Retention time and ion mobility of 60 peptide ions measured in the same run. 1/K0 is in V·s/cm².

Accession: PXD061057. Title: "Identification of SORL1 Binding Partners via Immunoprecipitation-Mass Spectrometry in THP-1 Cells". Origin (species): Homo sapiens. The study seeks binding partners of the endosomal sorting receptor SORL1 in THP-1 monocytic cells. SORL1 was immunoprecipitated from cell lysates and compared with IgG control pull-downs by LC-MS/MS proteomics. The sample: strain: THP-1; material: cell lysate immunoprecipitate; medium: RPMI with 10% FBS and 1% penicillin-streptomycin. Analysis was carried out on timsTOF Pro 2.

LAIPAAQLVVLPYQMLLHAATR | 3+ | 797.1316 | 69.5 min | 1.039
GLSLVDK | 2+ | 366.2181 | 25.1 min | 0.717
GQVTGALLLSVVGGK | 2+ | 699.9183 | 57.9 min | 1.035
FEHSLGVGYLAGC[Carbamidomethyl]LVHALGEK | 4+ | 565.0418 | 63.1 min | 0.863
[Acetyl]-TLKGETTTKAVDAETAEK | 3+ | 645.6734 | 19.7 min | 0.897
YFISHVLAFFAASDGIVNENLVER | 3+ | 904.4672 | 67.9 min | 0.975
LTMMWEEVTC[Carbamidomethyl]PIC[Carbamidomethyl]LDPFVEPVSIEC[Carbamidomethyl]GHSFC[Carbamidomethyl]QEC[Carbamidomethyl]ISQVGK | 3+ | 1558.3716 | 67.6 min | 1.205
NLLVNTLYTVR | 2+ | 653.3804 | 52.6 min | 0.953
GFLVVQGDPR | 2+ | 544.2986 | 37.9 min | 0.888
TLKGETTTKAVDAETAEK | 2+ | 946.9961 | 17.8 min | 1.125
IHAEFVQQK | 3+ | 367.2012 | 18.3 min | 0.691
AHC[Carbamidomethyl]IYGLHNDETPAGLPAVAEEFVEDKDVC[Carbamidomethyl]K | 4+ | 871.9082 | 54.9 min | 1.065
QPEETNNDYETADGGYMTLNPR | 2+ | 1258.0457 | 55.6 min | 1.246
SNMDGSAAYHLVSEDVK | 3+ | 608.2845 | 40.0 min | 0.803
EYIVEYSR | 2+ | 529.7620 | 30.0 min | 0.872
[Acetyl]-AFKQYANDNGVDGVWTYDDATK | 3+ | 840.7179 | 52.1 min | 0.912
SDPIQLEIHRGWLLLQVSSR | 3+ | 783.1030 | 63.5 min | 0.951
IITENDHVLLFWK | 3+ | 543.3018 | 55.1 min | 0.852
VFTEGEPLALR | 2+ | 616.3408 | 43.3 min | 0.906
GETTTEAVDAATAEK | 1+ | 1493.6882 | 25.8 min | 1.048
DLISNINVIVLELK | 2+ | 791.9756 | 69.4 min | 1.026
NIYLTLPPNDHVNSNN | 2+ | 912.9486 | 45.8 min | 1.071
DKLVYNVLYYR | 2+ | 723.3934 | 46.3 min | 0.986
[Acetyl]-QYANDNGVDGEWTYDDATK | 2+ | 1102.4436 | 49.5 min | 1.135
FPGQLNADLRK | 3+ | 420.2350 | 30.3 min | 0.706
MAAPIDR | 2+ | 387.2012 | 19.2 min | 0.734
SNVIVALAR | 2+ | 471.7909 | 36.0 min | 0.824
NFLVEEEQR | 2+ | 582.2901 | 31.5 min | 0.885
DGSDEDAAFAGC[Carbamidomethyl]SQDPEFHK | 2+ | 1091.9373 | 34.3 min | 1.145
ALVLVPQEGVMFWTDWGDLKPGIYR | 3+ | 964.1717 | 67.9 min | 1.028
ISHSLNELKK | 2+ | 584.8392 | 23.2 min | 0.918
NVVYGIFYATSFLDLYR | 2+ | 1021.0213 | 69.4 min | 1.175
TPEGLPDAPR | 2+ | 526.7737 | 27.4 min | 0.852
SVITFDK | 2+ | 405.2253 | 28.4 min | 0.731
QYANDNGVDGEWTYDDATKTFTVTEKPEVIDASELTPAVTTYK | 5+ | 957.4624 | 61.8 min | 1.126
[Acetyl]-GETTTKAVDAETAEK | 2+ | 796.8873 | 23.9 min | 1.002
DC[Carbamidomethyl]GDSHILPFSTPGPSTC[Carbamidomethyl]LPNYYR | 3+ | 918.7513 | 57.9 min | 0.933
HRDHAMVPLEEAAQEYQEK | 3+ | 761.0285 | 33.3 min | 0.900
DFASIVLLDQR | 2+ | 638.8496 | 60.2 min | 0.965
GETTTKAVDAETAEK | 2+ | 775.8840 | 22.4 min | 0.988
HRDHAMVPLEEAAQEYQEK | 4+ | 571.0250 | 33.4 min | 0.861
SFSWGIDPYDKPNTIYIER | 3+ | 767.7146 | 56.4 min | 0.923
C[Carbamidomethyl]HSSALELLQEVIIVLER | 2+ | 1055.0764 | 70.5 min | 1.185
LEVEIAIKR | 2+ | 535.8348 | 34.0 min | 0.868
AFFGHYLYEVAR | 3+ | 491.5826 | 47.9 min | 0.795
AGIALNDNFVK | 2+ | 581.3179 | 41.8 min | 0.879
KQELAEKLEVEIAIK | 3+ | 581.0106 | 42.8 min | 0.884
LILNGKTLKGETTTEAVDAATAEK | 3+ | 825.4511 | 38.3 min | 0.965
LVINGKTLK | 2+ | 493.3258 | 33.6 min | 0.827
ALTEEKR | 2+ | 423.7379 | 18.9 min | 0.757
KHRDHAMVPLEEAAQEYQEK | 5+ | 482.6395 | 29.5 min | 0.787
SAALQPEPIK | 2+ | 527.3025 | 25.7 min | 0.804
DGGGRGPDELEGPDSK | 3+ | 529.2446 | 20.1 min | 0.773
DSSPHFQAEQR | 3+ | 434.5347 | 16.3 min | 0.736
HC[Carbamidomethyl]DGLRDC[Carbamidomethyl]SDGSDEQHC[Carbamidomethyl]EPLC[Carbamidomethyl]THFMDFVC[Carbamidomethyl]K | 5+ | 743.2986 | 45.7 min | 0.947
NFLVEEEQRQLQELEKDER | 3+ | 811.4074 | 51.9 min | 0.995
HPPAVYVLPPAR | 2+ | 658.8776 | 32.9 min | 0.952
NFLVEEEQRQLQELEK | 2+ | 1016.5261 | 52.3 min | 1.188
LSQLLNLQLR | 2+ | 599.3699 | 52.1 min | 0.891
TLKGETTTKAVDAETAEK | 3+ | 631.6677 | 17.8 min | 0.887